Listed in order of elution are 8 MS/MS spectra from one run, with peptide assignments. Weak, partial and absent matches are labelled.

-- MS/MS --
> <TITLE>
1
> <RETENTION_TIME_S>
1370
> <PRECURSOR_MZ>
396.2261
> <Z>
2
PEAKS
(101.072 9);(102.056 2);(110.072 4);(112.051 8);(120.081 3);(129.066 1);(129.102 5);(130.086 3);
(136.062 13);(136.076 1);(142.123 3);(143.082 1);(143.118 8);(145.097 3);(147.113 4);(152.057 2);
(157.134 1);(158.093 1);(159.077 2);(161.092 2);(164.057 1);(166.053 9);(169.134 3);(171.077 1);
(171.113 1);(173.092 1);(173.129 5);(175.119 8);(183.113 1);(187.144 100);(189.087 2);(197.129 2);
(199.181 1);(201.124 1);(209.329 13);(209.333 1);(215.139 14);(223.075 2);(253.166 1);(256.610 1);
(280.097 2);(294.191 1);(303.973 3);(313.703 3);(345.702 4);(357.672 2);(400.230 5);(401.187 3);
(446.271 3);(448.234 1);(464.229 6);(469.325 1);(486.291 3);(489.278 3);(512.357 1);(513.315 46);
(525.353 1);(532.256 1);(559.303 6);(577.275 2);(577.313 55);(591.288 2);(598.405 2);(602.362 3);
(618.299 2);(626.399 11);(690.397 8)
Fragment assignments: 158.093 = y1-NH3; 161.092 = a2; 171.077 = b2-H2O; 175.119 = y1; 189.087 = b2; 489.278 = y4; 602.362 = y5
Leading candidate: TSINSLR via the M+1 peak - unlikely; else TLLSAMR - unlikely
The evidence is split between these peptides.
Neutral mass: 790.438 Da (M+1 peak)

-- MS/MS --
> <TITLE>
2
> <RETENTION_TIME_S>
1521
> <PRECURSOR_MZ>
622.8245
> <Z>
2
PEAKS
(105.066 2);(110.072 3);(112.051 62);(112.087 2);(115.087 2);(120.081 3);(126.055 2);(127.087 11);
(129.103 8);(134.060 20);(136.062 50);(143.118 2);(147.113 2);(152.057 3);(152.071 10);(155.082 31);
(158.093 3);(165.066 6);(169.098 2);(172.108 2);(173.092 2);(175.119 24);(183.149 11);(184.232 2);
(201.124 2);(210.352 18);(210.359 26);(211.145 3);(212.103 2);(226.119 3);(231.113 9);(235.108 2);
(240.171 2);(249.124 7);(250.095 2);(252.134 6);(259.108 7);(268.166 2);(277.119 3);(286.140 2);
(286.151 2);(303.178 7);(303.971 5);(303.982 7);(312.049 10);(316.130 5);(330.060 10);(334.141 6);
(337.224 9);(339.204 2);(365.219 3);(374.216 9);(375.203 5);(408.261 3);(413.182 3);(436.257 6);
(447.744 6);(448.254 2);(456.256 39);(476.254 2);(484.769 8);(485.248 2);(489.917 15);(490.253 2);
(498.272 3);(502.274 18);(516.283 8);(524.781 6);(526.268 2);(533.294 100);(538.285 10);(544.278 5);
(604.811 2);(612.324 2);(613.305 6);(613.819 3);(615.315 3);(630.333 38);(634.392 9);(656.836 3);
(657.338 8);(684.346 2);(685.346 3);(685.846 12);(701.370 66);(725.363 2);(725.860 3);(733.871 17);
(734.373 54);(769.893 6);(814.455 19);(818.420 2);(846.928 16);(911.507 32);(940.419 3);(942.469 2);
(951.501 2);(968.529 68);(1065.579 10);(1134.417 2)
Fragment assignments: none made
Leading candidate: unknown
Neutral mass: 1243.634 Da

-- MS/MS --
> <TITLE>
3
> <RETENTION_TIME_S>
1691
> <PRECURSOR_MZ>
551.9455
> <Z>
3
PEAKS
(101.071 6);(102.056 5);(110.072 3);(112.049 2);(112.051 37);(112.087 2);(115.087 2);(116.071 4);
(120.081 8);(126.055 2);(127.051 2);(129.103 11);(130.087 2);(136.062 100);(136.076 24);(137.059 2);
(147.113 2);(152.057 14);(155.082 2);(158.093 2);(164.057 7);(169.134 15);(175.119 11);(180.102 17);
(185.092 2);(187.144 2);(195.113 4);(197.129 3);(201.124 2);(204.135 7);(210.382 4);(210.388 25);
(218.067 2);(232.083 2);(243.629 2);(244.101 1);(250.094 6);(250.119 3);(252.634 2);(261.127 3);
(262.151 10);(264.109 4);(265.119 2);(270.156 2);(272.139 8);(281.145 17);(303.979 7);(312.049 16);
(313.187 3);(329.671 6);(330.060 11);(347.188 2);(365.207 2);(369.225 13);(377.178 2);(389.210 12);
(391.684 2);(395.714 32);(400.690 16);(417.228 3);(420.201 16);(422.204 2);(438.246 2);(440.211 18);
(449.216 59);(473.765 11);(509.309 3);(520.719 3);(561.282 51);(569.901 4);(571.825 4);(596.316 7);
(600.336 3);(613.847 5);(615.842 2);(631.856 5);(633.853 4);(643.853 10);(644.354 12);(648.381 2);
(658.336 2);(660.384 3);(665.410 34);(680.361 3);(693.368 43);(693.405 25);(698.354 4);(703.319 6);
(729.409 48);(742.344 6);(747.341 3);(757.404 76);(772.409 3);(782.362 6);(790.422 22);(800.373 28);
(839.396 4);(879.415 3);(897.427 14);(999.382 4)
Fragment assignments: 112.087 = imm R-NH3; 158.093 = y1-NH3; 175.119 = y1; 243.629 = b4-H2O++; 252.634 = b4++; 272.139 = b5-H2O++; 281.145 = b5++; 329.671 = b6++; 369.225 = y3; 391.684 = y7-H2O++; 400.690 = y7++; 417.228 = b3; 440.211 = y8-H2O++; 449.216 = y8++; 561.282 = b5; 658.336 = b6; 693.405 = b7-CH4SO; 729.409 = a7; 757.404 = b7; 782.362 = y7-H2O; 800.373 = y7; 879.415 = y8-H2O; 897.427 = y8
Leading candidate: RLM(+15.99)SGPVPP(+15.99)SAC(+57.02)PPR - unlikely; else RLM(+15.99)SGPVPPSAC(+57.02)PP(+15.99)R - unlikely; else RLM(+15.99)SGPVPPSAC(+57.02)P(+15.99)PR - unlikely
These differ only in where the modification sits.
Neutral mass: 1652.815 Da

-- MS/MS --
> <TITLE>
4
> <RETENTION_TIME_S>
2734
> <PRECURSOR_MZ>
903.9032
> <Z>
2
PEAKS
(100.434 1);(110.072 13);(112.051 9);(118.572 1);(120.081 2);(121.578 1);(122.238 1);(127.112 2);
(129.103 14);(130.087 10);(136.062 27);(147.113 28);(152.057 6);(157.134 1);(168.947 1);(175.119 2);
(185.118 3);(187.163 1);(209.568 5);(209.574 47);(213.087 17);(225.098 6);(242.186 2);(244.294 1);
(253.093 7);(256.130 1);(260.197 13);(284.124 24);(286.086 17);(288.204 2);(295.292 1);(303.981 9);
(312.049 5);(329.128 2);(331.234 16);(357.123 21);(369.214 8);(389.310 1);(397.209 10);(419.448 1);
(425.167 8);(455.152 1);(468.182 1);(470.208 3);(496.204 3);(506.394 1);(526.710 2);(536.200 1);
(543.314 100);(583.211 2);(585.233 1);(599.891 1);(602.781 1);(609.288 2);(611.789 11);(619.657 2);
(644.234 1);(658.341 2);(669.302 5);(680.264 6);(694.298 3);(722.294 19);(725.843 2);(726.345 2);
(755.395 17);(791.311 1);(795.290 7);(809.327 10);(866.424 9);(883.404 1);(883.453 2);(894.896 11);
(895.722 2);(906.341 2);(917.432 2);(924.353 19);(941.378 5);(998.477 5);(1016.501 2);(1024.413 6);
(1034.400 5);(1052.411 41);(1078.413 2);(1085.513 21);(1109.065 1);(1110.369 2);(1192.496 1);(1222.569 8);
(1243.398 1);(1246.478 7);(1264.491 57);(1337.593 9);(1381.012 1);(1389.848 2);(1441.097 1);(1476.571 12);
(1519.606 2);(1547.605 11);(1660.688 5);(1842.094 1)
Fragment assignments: 110.072 = imm H; 129.103 = y1-H2O; 130.087 = y1-NH3; 147.113 = y1; 213.087 = internal PD; 225.098 = internal HS; 242.186 = y2-H2O; 253.093 = internal DH; 260.197 = y2; 284.124 = internal PDA; 286.086 = b3; 329.128 = a4; 331.234 = y3; 357.123 = b4; 397.209 = internal PDAI; 425.167 = internal PDPD; 455.152 = internal DHSD; 468.182 = internal HSDQ; 470.208 = b5; 496.204 = internal PDPDA; 526.710 = b10++; 543.314 = y5; 585.233 = b6; 602.781 = y11-H2O++; 609.288 = internal PDPDAI; 611.789 = y11++; 658.341 = y6; 669.302 = y12++; 694.298 = a7; 722.294 = b7; 725.843 = y13++; 726.345 = y13++ 13C; 755.395 = y7; 791.311 = b8-H2O; 809.327 = b8; 866.424 = y8-NH3; 883.453 = y8; 894.896 = precursor-H2O++; 906.341 = b9-H2O; 924.353 = b9; 998.477 = y9; 1024.413 = a10; 1034.400 = b10-H2O; 1052.411 = b10; 1085.513 = y10; 1222.569 = y11; 1246.478 = b12-H2O; 1264.491 = b12; 1337.593 = y12; 1476.571 = b14; 1519.606 = a15; 1547.605 = b15; 1660.688 = b16
Leading candidate: MN(-17.03)GALDHSDQPDPDAIK - likely
Neutral mass: 1805.792 Da

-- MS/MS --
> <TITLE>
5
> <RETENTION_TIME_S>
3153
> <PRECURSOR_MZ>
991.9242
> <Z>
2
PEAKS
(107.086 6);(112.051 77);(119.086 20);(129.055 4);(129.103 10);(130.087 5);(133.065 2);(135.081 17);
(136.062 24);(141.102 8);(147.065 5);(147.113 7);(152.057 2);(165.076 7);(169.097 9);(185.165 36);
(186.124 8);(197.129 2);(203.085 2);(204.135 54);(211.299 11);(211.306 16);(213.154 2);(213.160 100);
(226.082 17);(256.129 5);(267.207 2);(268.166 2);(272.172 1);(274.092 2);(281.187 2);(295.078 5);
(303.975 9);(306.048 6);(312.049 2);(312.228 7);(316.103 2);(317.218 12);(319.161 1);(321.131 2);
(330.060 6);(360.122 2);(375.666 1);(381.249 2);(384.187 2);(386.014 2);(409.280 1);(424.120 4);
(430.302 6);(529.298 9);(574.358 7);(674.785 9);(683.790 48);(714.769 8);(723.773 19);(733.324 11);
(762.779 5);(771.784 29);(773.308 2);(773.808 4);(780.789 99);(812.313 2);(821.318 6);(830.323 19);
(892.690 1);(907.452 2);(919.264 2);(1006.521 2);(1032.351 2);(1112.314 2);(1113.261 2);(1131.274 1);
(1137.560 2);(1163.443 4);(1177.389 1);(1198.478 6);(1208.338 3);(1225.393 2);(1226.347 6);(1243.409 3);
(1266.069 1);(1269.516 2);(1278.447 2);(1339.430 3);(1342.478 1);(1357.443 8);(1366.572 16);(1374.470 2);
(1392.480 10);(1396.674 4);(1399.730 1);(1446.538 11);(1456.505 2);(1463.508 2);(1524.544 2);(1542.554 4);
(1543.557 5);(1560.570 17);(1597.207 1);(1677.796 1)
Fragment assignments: 129.103 = y1-H2O; 130.087 = y1-NH3; 147.113 = y1; 295.078 = b2; 319.161 = y3; 424.120 = b3; 529.298 = y5; 907.452 = y8; 1006.521 = y9; 1137.560 = y10; 1163.443 = b10; 1396.674 = y13
Leading candidate: MM(+31.99)EYGTTMVSYQPLGDK - unlikely; else M(+31.99)MEYGTTMVSYQPLGDK - unlikely
These differ only in where the modification sits.
Neutral mass: 1981.834 Da

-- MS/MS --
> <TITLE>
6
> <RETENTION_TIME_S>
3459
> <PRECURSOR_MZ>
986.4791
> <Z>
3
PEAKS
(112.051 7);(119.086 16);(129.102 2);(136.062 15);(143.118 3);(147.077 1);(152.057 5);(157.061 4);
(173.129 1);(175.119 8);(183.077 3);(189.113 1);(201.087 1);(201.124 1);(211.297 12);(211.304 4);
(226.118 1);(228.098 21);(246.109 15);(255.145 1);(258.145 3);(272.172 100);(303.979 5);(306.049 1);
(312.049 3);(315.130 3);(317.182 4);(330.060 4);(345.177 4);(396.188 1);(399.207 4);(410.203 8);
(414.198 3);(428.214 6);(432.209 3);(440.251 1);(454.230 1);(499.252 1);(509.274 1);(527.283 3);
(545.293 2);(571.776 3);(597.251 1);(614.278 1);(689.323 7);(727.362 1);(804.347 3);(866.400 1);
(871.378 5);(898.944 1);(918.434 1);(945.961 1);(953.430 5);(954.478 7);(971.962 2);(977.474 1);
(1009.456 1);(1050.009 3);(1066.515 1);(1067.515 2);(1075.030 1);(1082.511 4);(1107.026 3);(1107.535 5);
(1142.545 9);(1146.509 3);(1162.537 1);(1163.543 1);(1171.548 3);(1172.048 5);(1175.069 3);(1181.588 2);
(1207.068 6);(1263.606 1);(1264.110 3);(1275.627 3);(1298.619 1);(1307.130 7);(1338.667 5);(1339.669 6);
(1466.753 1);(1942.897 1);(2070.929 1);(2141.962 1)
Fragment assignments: 147.077 = a2; 157.061 = b2-H2O; 173.129 = internal SL-CO; 175.119 = y1; 183.077 = internal AE-H2O; 201.087 = internal AE; 201.124 = internal SL; 226.118 = internal PQ; 228.098 = b3-H2O; 246.109 = b3; 255.145 = y2-NH3; 258.145 = internal EK; 272.172 = y2; 315.130 = internal AEN; 317.182 = a4; 345.177 = b4; 414.198 = b5-H2O; 428.214 = internal LAEN; 432.209 = b5; 454.230 = internal PQLN(+0.98); 527.283 = b6-H2O; 545.293 = b6; 571.776 = y11++; 689.323 = y7; 727.362 = b8-H2O; 804.347 = y8; 971.962 = y18++; 1050.009 = y20++; 1075.030 = y21-CH4SO++; 1107.026 = y21++; 1107.535 = y21++ 13C; 1142.545 = y11; 1162.537 = b12; 1163.543 = b12 13C; 1171.548 = y22++; 1172.048 = y22++ 13C; 1207.068 = b24++; 1263.606 = y24++; 1264.110 = y24++ 13C; 1298.619 = y25-NH3++; 1307.130 = y25++; 1338.667 = y13; 1339.669 = y13 13C; 1466.753 = y14; 1942.897 = y18
Leading candidate: SSAVSLAENGVM(+15.99)AEEKPVPQLN(+0.98)GSTGDPR - confident
Precursor mass error: +2.4 ppm
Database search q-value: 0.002
Taxon: Mus musculus
Neutral mass: 2956.415 Da
Order not fixed by the main ion series: S1-A3, G10-V11, A13-E15, P17-V18, P19-L21, G23-S24, T25-D27

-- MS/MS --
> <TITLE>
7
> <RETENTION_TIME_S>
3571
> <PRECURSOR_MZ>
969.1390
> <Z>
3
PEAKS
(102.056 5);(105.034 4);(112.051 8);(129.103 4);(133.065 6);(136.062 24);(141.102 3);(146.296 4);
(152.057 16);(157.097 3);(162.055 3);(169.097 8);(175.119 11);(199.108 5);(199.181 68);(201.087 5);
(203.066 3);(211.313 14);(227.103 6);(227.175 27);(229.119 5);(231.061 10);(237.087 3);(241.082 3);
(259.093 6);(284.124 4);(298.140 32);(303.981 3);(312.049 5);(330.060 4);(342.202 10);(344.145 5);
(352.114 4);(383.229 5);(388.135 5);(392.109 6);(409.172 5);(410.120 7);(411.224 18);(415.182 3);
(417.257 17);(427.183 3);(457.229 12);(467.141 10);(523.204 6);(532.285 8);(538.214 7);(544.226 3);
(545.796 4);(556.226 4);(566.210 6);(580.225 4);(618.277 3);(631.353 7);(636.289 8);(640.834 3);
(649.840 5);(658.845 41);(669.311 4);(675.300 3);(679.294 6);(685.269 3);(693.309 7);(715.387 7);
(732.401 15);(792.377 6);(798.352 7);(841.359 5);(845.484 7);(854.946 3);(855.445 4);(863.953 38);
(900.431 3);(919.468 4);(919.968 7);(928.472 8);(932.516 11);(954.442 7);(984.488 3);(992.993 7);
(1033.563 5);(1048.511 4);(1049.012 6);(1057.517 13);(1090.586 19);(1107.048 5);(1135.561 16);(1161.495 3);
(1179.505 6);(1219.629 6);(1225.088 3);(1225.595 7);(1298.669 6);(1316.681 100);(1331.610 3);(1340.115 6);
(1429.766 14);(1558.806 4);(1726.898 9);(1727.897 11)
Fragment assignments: none made
Leading candidate: unknown
Neutral mass: 2904.395 Da

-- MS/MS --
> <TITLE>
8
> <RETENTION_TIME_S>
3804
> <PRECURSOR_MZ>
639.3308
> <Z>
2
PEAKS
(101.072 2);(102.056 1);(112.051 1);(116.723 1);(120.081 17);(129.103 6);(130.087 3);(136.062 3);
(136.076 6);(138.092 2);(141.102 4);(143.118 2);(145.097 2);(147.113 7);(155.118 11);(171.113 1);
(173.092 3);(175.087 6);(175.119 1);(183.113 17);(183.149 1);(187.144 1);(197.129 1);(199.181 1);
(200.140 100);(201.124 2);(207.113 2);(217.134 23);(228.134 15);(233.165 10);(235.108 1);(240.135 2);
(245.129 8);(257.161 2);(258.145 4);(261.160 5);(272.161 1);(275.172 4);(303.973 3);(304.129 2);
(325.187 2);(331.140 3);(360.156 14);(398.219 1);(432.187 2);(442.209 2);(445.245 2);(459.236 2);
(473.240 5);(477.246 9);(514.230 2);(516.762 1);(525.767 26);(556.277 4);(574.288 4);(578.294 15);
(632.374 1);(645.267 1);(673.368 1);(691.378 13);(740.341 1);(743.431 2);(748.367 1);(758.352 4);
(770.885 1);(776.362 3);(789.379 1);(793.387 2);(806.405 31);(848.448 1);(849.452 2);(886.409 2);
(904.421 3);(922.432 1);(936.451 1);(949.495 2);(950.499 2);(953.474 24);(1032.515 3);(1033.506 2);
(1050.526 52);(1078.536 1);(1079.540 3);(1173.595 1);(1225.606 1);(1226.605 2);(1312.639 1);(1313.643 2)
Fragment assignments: 101.072 = imm Q; 120.081 = imm F; 129.103 = y1-H2O; 130.087 = y1-NH3; 147.113 = y1; 200.140 = a2; 217.134 = internal PF-CO; 228.134 = b2; 245.129 = internal PF; 257.161 = y2-H2O; 258.145 = y2-NH3; 275.172 = y2; 304.129 = internal TW(+15.99); 325.187 = b3; 331.140 = internal W(+15.99)Q; 360.156 = internal PFD; 432.187 = internal TW(+15.99)Q; 459.236 = y3-H2O; 473.240 = internal LPFD; 477.246 = y3; 516.762 = y8-H2O++; 525.767 = y8++; 574.288 = internal PFDLT; 578.294 = y4; 673.368 = y5-H2O; 691.378 = y5; 776.362 = internal PFDLTW(+15.99); 789.379 = y6-NH3; 806.405 = y6; 936.451 = y7-NH3; 953.474 = y7; 1032.515 = y8-H2O; 1033.506 = y8-NH3; 1050.526 = y8
Leading candidate: NLPFDLTW(+15.99)QK - likely
Neutral mass: 1276.647 Da

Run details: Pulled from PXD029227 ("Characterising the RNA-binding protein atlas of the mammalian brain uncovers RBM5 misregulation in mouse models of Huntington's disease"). Taxon: Mus musculus. Sample details: material: brain hemisphere dissociated cells; genotype: wild type (R6/2 littermate); treatment: UV cross-linked (254 nm); extract: oligo(dT) pull-down of RNA-bound peptides; method: Q Exactive HF, C18 nanoLC, DDA. Proteins were subjected to digestion with trypsin. The peptide ions were fragmented by HCD.